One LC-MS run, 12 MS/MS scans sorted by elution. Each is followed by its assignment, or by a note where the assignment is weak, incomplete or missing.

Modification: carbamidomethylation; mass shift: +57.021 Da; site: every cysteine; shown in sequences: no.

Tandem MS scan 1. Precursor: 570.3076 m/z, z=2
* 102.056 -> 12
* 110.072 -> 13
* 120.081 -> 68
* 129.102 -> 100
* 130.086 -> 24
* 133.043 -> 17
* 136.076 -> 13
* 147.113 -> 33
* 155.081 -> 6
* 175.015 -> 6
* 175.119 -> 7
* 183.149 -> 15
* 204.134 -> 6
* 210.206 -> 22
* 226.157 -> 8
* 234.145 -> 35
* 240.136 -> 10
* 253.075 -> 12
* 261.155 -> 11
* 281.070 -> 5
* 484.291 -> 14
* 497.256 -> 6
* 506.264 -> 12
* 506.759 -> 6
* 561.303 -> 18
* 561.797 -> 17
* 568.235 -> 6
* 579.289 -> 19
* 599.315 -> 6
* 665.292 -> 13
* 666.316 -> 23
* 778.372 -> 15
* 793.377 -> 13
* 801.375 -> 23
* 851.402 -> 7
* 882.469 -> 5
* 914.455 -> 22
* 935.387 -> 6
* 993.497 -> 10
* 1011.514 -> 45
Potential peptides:
1. KPLSDDHISK (confident)
Precursor error: +2.1 ppm
Protein: RNA polymerase sigma-54 factor (rpoN, Q181U0)
Protein positions: 407-416
Observed mass: 1138.601 Da
Ions assigned:
- 147.113: y1 +K
- 234.145: y2 +S
- 484.291: y4 +HI
- 599.315: y5 +D
- 801.375: y7 +SD
- 914.455: y8 +L
- 1011.514: y9 +P
- 506.264: y9^2
- 226.157: b2 +KP
- 793.377: b7
- 993.497: b9 +IS
- 497.256: b9^2
- 129.102: y1-H2O
- 130.086: y1-NH3
- 561.303: parent-H2O^2
- 561.797: parent-NH3^2
- 665.292: internal PLSDDH
- 110.072: imm(H)

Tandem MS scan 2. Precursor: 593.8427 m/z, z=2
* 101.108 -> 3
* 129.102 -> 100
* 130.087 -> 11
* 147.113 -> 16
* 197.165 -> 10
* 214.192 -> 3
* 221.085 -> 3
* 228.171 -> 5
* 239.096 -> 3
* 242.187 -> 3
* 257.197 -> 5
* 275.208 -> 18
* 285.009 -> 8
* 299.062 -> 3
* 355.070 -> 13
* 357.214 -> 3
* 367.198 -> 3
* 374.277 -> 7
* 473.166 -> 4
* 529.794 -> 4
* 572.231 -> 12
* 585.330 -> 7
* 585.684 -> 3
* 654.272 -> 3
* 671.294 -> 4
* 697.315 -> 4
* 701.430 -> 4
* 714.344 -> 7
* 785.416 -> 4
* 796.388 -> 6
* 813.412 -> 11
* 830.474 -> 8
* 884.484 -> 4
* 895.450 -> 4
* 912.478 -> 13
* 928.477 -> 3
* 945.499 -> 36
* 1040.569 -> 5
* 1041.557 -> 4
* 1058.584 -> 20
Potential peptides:
1. KIDENNVVKK (confident)
Precursor error: -0.7 ppm
Protein: Single-stranded DNA-binding protein (ssb, Q17ZY1)
Protein positions: 183-192
Observed mass: 1185.671 Da
Ions assigned:
- 147.113: y1 +K
- 275.208: y2 +K
- 374.277: y3 +V
- 701.430: y6 +NNV
- 830.474: y7 +E
- 945.499: y8 +D
- 1058.584: y9 +I
- 529.794: y9^2
- 242.187: b2 +KI
- 357.214: b3 +D
- 714.344: b6 +ENN
- 813.412: b7 +V
- 912.478: b8 +V
- 1040.569: b9 +K
- 129.102: y1-H2O
- 130.087: y1-NH3
- 257.197: y2-H2O
- 928.477: y8-NH3
- 1041.557: y9-NH3
- 697.315: b6-NH3
- 796.388: b7-NH3
- 895.450: b8-NH3
- 101.108: a1
- 214.192: a2
- 785.416: a7
- 884.484: a8
- 585.330: parent-NH3^2
- 228.171: internal VK
- 473.166: internal DENN

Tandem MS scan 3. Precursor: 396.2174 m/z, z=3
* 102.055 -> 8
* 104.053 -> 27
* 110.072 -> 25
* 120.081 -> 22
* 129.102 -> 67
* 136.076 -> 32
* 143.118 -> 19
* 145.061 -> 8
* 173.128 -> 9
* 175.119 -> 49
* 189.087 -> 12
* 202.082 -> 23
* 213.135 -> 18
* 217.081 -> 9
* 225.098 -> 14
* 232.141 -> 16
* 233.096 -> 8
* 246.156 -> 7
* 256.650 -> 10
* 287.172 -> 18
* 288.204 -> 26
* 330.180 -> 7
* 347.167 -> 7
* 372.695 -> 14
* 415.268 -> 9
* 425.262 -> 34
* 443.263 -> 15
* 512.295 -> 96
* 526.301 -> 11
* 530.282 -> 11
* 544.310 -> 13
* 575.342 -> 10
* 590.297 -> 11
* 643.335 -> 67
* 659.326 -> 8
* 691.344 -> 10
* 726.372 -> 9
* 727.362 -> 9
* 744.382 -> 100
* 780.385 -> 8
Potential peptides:
1. KSGGITMSHLR (confident)
Precursor error: +1.3 ppm
Protein: Pyruvate:ferredoxin oxidoreductase (pfo, Q183B6)
Protein positions: 458-468
Observed mass: 1185.630 Da
Ions assigned:
- 175.119: y1 +R
- 288.204: y2 +L
- 425.262: y3 +H
- 213.135: y3^2
- 512.295: y4 +S
- 256.650: y4^2
- 643.335: y5 +M
- 744.382: y6 +T
- 372.695: y6^2
- 330.180: b4
- 443.263: b5 +I
- 544.310: b6 +T
- 726.372: y6-H2O
- 727.362: y6-NH3
- 526.301: b6-H2O
- 415.268: a5
- 145.061: internal SG
- 202.082: internal SGG
- 225.098: internal SH
- 233.096: internal TM
- 104.053: imm(M)
- 110.072: imm(H)

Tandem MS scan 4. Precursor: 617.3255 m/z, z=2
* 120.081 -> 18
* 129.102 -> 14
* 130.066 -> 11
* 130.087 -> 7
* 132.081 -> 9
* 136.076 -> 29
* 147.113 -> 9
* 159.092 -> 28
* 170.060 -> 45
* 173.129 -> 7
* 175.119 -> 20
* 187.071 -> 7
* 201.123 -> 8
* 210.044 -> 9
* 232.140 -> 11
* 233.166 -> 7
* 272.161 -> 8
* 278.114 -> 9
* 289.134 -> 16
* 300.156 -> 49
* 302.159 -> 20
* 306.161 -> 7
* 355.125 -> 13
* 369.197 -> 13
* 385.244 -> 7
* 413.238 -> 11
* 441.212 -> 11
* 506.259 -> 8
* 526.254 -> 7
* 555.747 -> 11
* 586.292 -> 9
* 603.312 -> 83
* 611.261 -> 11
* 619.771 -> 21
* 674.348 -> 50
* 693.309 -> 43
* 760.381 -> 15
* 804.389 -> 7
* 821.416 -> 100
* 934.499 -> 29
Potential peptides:
1. ADIIFAPHHGR (confident)
Precursor error: -4.0 ppm
Protein: MBL fold metallo-hydrolase (CD630_33480, Q180J3)
Protein positions: 200-210
Observed mass: 1232.636 Da
Ions assigned:
- 175.119: y1 +R
- 232.140: y2 +G
- 369.197: y3 +H
- 506.259: y4 +H
- 603.312: y5 +P
- 302.159: y5^2
- 674.348: y6 +A
- 821.416: y7 +F
- 934.499: y8 +I
- 187.071: b2 +AD
- 300.156: b3 +I
- 413.238: b4 +I
- 804.389: y7-NH3
- 272.161: a3
- 385.244: a4
- 120.081: imm(F)

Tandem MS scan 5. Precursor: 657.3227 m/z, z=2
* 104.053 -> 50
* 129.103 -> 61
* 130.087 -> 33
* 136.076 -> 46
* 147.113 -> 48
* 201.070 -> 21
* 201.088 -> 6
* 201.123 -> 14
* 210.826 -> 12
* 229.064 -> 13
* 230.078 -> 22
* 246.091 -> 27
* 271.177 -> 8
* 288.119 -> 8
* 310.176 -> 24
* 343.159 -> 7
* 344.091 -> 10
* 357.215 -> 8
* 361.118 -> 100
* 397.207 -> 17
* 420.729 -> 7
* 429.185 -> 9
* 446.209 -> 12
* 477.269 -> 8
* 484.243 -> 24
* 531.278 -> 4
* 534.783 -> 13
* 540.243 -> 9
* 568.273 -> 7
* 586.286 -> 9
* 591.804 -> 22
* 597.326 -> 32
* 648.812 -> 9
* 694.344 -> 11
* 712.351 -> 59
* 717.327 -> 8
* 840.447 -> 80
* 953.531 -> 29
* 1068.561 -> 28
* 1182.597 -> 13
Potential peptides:
1. MNDIKDLSSYK (confident)
Precursor error: -1.9 ppm
Protein: Alpha-subunit of electron transfer flavoprotein (etfA1, Q188I8)
Protein positions: 1-11
Observed mass: 1312.631 Da
Ions assigned:
- 147.113: y1 +K
- 310.176: y2 +Y
- 397.207: y3 +S
- 484.243: y4 +S
- 597.326: y5 +L
- 712.351: y6 +D
- 840.447: y7 +K
- 420.729: y7^2
- 953.531: y8 +I
- 477.269: y8^2
- 1068.561: y9 +D
- 534.783: y9^2
- 1182.597: y10 +N
- 591.804: y10^2
- 246.091: b2 +MN
- 361.118: b3 +D
- 717.327: b6 +IKD
- 129.103: y1-H2O
- 130.087: y1-NH3
- 694.344: y6-H2O
- 229.064: b2-NH3
- 344.091: b3-NH3
- 648.812: parent-NH3^2
- 201.123: internal LS
- 230.078: internal ND
- 343.159: internal NDI
- 357.215: internal DIK
- 104.053: imm(M)
- 136.076: imm(Y)

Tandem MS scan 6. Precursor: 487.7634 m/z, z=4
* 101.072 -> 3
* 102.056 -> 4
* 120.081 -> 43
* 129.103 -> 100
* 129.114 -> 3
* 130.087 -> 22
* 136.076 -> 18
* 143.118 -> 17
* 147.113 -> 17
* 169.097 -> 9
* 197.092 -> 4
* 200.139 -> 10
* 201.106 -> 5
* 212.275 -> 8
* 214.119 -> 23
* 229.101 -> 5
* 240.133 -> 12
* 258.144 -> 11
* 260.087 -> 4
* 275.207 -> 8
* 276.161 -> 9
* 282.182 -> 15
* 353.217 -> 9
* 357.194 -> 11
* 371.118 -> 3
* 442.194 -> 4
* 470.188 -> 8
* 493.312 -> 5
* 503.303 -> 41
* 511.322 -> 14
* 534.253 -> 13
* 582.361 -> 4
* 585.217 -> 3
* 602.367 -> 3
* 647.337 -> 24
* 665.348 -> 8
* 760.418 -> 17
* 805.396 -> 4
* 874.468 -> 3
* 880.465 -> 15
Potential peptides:
1. KTPALAQSDGVDYVPMKK (probable)
Precursor error: +5.6 ppm
Protein: CstA-like carbon starvation protein (CD630_23730, Q185P3)
Protein positions: 32-49
Observed mass: 1947.024 Da
Ions assigned:
- 147.113: y1 +K
- 275.207: y2 +K
- 503.303: y4 +PM
- 602.367: y5 +V
- 880.465: y7 +DY
- 511.322: b5
- 582.361: b6 +A
- 129.103: y1-H2O
- 130.087: y1-NH3
- 493.312: b5-H2O
- 260.087: internal SDG
- 282.182: internal PAL
- 353.217: internal PALA
- 357.194: internal PMK
- 101.072: imm(Q)
- 136.076: imm(Y)

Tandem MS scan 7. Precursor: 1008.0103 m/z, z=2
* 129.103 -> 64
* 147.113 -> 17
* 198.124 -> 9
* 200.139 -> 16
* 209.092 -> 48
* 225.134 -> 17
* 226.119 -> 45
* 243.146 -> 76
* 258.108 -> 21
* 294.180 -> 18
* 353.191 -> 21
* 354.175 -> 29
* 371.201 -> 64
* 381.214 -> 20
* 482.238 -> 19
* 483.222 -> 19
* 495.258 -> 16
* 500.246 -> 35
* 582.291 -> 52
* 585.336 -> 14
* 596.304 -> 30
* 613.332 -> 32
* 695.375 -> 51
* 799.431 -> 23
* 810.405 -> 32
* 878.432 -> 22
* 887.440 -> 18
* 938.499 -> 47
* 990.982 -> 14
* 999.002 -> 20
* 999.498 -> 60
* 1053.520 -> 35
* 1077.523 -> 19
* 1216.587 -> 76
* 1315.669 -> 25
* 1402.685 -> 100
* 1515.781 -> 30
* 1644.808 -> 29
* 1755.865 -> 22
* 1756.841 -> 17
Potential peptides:
1. NKQEISVYDKDISNSFK (confident)
Precursor error: +2.6 ppm
Protein: ATP/GTP-binding protein (CD630_32980, Q180E2)
Protein positions: 121-137
Observed mass: 2014.006 Da
Ions assigned:
- 147.113: y1 +K
- 294.180: y2 +F
- 381.214: y3 +S
- 495.258: y4 +N
- 582.291: y5 +S
- 695.375: y6 +I
- 810.405: y7 +D
- 938.499: y8 +K
- 1053.520: y9 +D
- 1216.587: y10 +Y
- 1315.669: y11 +V
- 1402.685: y12 +S
- 1515.781: y13 +I
- 1644.808: y14 +E
- 243.146: b2 +NK
- 371.201: b3 +Q
- 500.246: b4 +E
- 613.332: b5 +I
- 799.431: b7 +SV
- 1077.523: b9 +YD
- 129.103: y1-H2O
- 1755.865: y15-NH3
- 878.432: y15-NH3^2
- 225.134: b2-H2O
- 226.119: b2-NH3
- 353.191: b3-H2O
- 354.175: b3-NH3
- 482.238: b4-H2O
- 483.222: b4-NH3
- 596.304: b5-NH3
- 585.336: a5
- 999.002: parent-H2O^2
- 999.498: parent-NH3^2
- 258.108: internal QE

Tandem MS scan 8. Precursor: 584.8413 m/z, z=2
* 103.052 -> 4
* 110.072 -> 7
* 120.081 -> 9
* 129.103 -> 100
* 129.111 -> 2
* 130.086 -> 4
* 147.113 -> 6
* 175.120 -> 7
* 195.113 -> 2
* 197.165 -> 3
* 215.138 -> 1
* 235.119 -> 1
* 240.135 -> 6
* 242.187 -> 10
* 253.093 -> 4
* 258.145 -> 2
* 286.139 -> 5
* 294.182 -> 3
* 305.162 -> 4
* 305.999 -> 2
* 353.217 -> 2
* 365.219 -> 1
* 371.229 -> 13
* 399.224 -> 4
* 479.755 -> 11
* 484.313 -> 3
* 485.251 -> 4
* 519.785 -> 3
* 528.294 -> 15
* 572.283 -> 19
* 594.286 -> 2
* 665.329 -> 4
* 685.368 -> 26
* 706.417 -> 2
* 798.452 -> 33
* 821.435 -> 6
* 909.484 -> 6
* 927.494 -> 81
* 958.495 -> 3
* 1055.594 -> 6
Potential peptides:
1. IKEIISYFR (confident)
Precursor error: +2.4 ppm
Protein: Phosphoglucomutase (pgm, Q186D0)
Protein positions: 472-480
Observed mass: 1167.668 Da
Ions assigned:
- 175.120: y1 +R
- 485.251: y3 +YF
- 572.283: y4 +S
- 685.368: y5 +I
- 798.452: y6 +I
- 927.494: y7 +E
- 1055.594: y8 +K
- 528.294: y8^2
- 242.187: b2 +IK
- 371.229: b3 +E
- 484.313: b4 +I
- 305.162: y2-NH3
- 909.484: y7-H2O
- 519.785: y8-NH3^2
- 353.217: b3-H2O
- 240.135: internal KE-H2O
- 258.145: internal KE
- 120.081: imm(F)

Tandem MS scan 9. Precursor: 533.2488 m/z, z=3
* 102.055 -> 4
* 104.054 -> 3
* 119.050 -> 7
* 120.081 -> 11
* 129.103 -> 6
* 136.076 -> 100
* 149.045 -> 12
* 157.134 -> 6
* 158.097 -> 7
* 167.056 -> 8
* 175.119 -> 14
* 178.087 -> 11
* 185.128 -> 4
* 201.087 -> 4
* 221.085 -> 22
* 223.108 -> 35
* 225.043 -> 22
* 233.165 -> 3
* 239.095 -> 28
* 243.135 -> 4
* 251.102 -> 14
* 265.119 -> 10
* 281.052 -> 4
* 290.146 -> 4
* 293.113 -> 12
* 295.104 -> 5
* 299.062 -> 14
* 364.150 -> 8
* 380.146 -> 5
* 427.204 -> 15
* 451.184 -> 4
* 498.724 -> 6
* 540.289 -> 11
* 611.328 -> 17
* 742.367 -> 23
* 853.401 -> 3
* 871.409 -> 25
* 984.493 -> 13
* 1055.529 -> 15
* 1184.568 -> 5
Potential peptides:
1. YSYEALEMALHDR (confident)
Precursor error: +0.2 ppm
Protein: Formate acetyltransferase (plfB, Q189V5)
Protein positions: 492-504
Observed mass: 1596.725 Da
Ions assigned:
- 175.119: y1 +R
- 290.146: y2 +D
- 427.204: y3 +H
- 540.289: y4 +L
- 611.328: y5 +A
- 742.367: y6 +M
- 871.409: y7 +E
- 984.493: y8 +L
- 1055.529: y9 +A
- 1184.568: y10 +E
- 251.102: b2 +YS
- 853.401: y7-H2O
- 223.108: a2
- 157.134: internal AL-CO
- 185.128: internal AL
- 201.087: internal EA
- 243.135: internal LE
- 265.119: internal YE-CO
- 293.113: internal YE
- 364.150: internal YEA
- 380.146: internal SYE
- 451.184: internal SYEA
- 102.055: imm(E)
- 104.054: imm(M)
- 136.076: imm(Y)

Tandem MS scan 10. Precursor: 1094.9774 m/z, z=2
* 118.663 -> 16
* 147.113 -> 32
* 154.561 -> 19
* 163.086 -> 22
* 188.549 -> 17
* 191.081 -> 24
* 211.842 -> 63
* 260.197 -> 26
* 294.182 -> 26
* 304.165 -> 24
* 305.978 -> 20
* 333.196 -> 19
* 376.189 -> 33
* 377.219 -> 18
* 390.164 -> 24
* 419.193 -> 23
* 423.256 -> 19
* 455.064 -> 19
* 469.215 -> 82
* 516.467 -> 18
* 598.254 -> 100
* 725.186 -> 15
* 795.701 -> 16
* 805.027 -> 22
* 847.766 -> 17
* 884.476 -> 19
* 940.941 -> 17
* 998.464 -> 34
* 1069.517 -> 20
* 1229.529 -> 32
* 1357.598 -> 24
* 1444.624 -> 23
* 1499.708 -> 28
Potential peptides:
1. [Gln->pyro-Glu]-QPLM[Oxidation]EFSGACAGCGETAYIK (probable)
Precursor error: +5.8 ppm
Protein: Pyruvate:ferredoxin oxidoreductase (pfo, Q183B6)
Protein positions: 806-825
Observed mass: 2187.940 Da
Ions assigned:
- 147.113: y1 +K
- 260.197: y2 +I
- 423.256: y3 +Y
- 998.464: y9
- 1069.517: y10 +A
- 1229.529: y11 +C
- 1357.598: y13 +GA
- 1444.624: y14 +S
- 469.215: b4
- 598.254: b5 +E
- 191.081: b2-H2O
- 304.165: b3-H2O
- 294.182: a3

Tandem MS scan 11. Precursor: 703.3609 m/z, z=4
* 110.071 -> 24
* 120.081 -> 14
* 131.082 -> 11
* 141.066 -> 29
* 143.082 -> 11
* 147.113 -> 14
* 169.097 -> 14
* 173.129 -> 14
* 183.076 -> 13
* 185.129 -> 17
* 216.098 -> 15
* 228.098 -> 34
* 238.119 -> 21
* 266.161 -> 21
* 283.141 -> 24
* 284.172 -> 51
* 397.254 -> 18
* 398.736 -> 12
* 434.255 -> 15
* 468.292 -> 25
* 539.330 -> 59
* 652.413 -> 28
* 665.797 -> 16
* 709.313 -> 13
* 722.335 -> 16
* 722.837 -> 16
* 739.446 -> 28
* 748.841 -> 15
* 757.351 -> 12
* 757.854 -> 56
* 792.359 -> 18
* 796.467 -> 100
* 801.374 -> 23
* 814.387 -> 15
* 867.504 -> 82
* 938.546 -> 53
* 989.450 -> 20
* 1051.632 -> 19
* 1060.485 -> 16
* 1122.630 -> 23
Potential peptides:
1. GTSPANTAAGFGDHYAGLALAAGSLAALHK (probable)
Precursor error: -0.1 ppm
Protein: (R)-2-hydroxy-4-methylpentanoate CoA-transferase (hadA, Q5U921)
Protein positions: 159-188
Observed mass: 2809.414 Da
Ions assigned:
- 147.113: y1 +K
- 284.172: y2 +H
- 397.254: y3 +L
- 468.292: y4 +A
- 539.330: y5 +A
- 652.413: y6 +L
- 739.446: y7 +S
- 796.467: y8 +G
- 398.736: y8^2
- 266.161: y8^3
- 867.504: y9 +A
- 434.255: y9^2
- 938.546: y10 +A
- 1051.632: y11 +L
- 141.066: b2-H2O
- 228.098: b3-H2O
- 131.082: a2
- 143.082: internal AA
- 169.097: internal PA
- 185.129: internal LA
- 216.098: internal NT
- 283.141: internal PAN
- 110.071: imm(H)
- 120.081: imm(F)

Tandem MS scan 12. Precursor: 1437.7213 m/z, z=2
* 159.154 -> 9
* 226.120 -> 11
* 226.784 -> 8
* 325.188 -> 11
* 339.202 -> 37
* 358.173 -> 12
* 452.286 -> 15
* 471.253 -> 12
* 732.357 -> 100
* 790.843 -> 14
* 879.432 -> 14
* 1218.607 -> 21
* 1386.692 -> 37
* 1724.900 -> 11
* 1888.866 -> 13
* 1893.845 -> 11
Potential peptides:
1. LTQQPQIISFAGGM[Oxidation]PAPELFPVEEMK (possible)
Observed mass: 2873.428 Da
Ions assigned:
- 732.357: y6
- 879.432: y7 +F
- 1218.607: y10 +PEL
- 1386.692: y12 +PA
- 471.253: b4
- 325.188: b3-H2O
- 226.120: internal QP
- 339.202: internal PQI
- 358.173: internal TQQ
- 452.286: internal PQII

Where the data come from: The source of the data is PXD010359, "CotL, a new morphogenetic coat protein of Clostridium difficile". organism=Clostridioides difficile 630. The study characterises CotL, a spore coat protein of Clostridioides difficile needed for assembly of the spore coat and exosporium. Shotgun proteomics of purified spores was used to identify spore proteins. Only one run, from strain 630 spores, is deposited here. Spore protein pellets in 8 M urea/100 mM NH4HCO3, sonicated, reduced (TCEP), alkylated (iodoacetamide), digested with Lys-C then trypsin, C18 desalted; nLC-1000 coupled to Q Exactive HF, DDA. Peptides were generated by digestion with trypsin. Fragmentation was carried out by HCD, with Q Exactive HF as the instrument.